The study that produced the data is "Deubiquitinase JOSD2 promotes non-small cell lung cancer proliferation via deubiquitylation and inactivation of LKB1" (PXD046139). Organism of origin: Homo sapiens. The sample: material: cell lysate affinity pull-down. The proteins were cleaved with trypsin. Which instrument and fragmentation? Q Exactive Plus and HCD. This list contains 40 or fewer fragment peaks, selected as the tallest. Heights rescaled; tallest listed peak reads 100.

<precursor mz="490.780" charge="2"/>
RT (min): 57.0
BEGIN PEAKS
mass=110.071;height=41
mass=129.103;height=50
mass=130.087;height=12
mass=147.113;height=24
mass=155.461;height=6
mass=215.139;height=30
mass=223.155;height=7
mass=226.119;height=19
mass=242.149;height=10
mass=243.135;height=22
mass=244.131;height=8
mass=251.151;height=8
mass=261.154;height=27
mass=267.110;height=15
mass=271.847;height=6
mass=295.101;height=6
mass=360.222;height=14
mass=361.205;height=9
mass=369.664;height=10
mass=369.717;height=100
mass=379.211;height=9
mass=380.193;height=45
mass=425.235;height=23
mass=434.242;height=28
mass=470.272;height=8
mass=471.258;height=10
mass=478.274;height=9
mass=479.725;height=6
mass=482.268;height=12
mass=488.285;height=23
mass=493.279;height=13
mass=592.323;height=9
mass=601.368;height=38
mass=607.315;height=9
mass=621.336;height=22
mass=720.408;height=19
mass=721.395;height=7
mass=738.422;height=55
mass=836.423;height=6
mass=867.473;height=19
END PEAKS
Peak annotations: imm(H) (110.071), y(1)-18 (129.103), y(1)-17 (130.087), y(1) (147.113), a(2) (215.139), int HI-28 (223.155), int IQ (242.149), b(2) (243.135), y(2)-17 (244.131), int HI (251.151), y(2) (261.154), int EH (267.110), y(3) (360.222), y(6)-17(2+) (361.205), y(6)(2+) (369.717), int HIQ (379.211), b(3) (380.193), y(7)-18(2+) (425.235), y(7)(2+) (434.242), y(4)-18 (470.272), y(4)-17 (471.258), prec-17(2+) (482.268), y(4) (488.285), b(4) (493.279), y(5) (601.368), b(5) (621.336), b(6) (720.408), y(6)-17 (721.395), y(6) (738.422), y(7) (867.473)
Proposed sequence: IEHIQVNK (confident)
Chemical formula: C43H73N13O13; Calculated mass: 979.5451 Da; Backbone bonds with an ion: 7 of 7; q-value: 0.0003; Observed mass: 979.545 Da; Order taken from the database: none